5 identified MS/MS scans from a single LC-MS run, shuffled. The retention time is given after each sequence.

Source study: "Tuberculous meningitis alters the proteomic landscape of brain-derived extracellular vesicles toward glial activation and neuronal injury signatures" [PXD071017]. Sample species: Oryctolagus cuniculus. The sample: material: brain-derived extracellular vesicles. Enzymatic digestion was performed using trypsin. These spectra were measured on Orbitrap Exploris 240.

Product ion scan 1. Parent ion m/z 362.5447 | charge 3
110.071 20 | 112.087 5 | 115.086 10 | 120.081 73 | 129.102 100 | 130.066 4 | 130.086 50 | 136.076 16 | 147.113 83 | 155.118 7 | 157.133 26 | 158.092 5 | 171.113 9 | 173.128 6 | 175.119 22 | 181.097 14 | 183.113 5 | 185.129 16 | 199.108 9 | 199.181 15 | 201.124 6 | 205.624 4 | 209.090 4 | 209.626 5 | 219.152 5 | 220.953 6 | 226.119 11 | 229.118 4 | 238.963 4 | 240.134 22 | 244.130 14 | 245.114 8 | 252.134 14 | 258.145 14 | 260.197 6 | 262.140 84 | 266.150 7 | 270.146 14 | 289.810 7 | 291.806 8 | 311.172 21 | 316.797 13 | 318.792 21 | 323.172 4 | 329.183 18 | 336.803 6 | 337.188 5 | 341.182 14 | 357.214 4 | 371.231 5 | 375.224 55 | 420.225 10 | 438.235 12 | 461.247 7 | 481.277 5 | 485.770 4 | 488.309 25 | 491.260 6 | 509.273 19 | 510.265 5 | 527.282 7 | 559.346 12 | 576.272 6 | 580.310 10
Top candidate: EKPTAALLDK
P(correct): 99%
Lower-ranked matches: none in contention
Peak labels: 129.102 -> y1-H2O, 262.140 -> y2, 147.113 -> y1, 375.224 -> y3, 130.086 -> y1-NH3, 157.133 -> int. AL-CO, 488.309 -> y4, 240.134 -> b2-H2O, 509.273 -> b5-H2O, 185.129 -> int. AL, 270.146 -> int. PTA, 252.134 -> int. PTA-H2O, 244.130 -> y2-H2O, 181.097 -> int. PT-H2O, 258.145 -> b2, 341.182 -> int. PTAA, 559.346 -> y5, 438.235 -> b4-H2O, 580.310 -> b6-H2O, 199.108 -> int. PT, 171.113 -> int. PT-CO, 245.114 -> y2-NH3, 527.282 -> b5, 201.124 -> int. LD-CO, 337.188 -> b3-H2O, 357.214 -> y3-H2O, 229.118 -> int. LD
Eluted at 28.6 min

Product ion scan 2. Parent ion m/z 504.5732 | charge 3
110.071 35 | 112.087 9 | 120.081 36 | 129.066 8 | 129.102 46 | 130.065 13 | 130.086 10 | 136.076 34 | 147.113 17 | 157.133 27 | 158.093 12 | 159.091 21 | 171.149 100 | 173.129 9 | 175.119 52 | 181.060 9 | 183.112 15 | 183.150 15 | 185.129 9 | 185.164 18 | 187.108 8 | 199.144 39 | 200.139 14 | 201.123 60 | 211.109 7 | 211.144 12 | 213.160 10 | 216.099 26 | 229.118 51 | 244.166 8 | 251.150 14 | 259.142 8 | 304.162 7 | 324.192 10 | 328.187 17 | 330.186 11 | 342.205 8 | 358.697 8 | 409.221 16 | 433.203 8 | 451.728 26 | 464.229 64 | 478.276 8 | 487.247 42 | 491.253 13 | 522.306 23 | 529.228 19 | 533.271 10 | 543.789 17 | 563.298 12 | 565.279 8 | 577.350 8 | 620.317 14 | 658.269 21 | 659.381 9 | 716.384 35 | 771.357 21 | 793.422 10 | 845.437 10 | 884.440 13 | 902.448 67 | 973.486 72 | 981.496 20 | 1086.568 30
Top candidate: SQWEPLLEGHC(+57.02)R
P(correct): 99%
Lower-ranked matches: none in contention
Peak labels: 175.119 -> y1, 110.071 -> imm H, 216.099 -> b2, 159.091 -> imm W, 771.357 -> y6, 658.269 -> y5, 981.496 -> y8, 529.228 -> y4, 884.440 -> y7, 491.253 -> y8++, 158.093 -> y1-NH3, 112.087 -> imm R-NH3
Eluted at 42.5 min

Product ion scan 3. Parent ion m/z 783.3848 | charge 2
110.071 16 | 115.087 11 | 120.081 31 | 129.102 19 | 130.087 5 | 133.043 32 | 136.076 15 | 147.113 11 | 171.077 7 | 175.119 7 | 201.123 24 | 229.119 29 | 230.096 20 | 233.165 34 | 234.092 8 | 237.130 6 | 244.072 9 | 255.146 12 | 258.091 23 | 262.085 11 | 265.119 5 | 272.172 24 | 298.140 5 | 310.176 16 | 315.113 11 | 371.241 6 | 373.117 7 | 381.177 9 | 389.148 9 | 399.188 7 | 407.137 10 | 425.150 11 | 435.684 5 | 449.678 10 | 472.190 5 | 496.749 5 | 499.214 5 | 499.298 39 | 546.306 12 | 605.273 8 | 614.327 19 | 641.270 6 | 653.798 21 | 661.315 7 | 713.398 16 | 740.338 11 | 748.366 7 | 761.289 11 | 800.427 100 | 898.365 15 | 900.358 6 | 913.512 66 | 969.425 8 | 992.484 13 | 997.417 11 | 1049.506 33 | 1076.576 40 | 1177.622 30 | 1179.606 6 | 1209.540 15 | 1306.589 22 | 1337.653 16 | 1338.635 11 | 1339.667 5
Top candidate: VEC(+57.02)TYISVDQVPR
P(correct): 99%
Lower-ranked matches: none in contention
Peak labels: 800.427 -> y7, 913.512 -> y8, 1076.576 -> y9, 499.298 -> y4, 133.043 -> imm C(cam), 1177.622 -> y10, 229.119 -> b2, 272.172 -> y2, 201.123 -> a2, 614.327 -> y5, 1337.653 -> y11, 713.398 -> y6, 136.076 -> imm Y, 255.146 -> y2-NH3, 425.150 -> int. C(+57.02)TY, 262.085 -> int. C(+57.02)T, 407.137 -> int. C(+57.02)TY-H2O, 389.148 -> b3, 234.092 -> int. C(+57.02)T-CO, 175.119 -> y1, 371.241 -> y3, 472.190 -> b4-H2O, 265.119 -> int. TY
Probable second peptide in the scan: FIPC(+57.02)GPFSDHVYK (2+, m/z 783.87): 147.113 -> y1, 310.176 -> y2, 546.306 -> y4, 748.366 -> y6, 992.484 -> y8, 1049.506 -> y9, 1209.540 -> y10, 1306.589 -> y11
Eluted at 46.6 min

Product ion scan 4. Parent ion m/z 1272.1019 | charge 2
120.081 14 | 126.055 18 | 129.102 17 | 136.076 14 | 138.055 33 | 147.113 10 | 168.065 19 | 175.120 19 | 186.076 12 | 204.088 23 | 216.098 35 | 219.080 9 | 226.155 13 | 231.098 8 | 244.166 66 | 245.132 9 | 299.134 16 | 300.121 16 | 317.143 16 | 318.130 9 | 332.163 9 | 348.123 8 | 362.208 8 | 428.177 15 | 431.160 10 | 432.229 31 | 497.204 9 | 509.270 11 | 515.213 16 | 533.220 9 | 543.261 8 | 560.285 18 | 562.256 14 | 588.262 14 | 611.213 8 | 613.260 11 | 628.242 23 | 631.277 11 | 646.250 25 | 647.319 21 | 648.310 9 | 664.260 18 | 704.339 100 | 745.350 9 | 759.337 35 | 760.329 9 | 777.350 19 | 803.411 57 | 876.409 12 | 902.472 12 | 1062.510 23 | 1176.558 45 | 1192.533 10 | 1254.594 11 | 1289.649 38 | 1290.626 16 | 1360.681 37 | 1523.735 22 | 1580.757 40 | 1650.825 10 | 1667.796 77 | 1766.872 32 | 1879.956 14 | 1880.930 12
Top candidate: SQTESMLVSGYALNC(+57.02)VVGSQGMPK
P(correct): 99%
Lower-ranked matches: none in contention
Peak labels: 704.339 -> y7, 1667.796 -> y16, 244.166 -> y2, 803.411 -> y8, 1176.558 -> y11, 1580.757 -> y15, 1289.649 -> y12, 1360.681 -> y13, 216.098 -> b2, 759.337 -> b7-H2O, 1766.872 -> y17, 432.229 -> y4, 646.250 -> b6-H2O, 1062.510 -> y10, 1523.735 -> y14, 647.319 -> y6, 777.350 -> b7, 664.260 -> b6, 560.285 -> y5, 129.102 -> y1-H2O, 515.213 -> b5-H2O, 299.134 -> b3-H2O, 300.121 -> b3-NH3, 317.143 -> b3, 428.177 -> b4-H2O, 1879.956 -> y18, 136.076 -> imm Y, 226.155 -> y2-H2O, 876.409 -> b8, 902.472 -> y9, 147.113 -> y1, 219.080 -> int. SM, 760.329 -> b7-NH3, 245.132 -> int. ML, 533.220 -> b5, 318.130 -> int. TES, 332.163 -> int. SML, 543.261 -> y5-NH3, 231.098 -> int. TE, 348.123 -> int. ESM
Eluted at 64.3 min

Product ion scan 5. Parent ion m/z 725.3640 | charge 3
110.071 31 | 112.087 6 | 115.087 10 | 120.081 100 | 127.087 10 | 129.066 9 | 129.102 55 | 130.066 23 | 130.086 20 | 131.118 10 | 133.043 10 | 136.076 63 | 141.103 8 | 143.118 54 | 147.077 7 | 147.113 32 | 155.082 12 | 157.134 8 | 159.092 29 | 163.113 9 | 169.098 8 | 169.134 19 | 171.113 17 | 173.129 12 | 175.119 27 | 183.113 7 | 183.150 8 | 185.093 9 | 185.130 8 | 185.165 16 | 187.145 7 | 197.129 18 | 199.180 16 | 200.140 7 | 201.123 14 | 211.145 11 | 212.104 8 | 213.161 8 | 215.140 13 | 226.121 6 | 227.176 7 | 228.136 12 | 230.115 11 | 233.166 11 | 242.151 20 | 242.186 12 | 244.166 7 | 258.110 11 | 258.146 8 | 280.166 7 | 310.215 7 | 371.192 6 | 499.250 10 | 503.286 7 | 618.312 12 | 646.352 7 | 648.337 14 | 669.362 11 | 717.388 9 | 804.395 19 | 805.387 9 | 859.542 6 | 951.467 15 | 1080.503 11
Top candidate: LQEQLGPVTQEFWDNLEK
P(correct): 99%
Lower-ranked matches: none in contention
Peak labels: 120.081 -> imm F, 129.102 -> y1-H2O, 147.113 -> y1, 159.092 -> imm W, 130.066 -> y2-NH3++, 130.086 -> y1-NH3, 242.151 -> b2, 804.395 -> y6, 951.467 -> y7, 618.312 -> y5, 669.362 -> b6, 1080.503 -> y8, 499.250 -> b4, 258.146 -> y2-H2O, 503.286 -> y4, 371.192 -> b3
Eluted at 68.8 min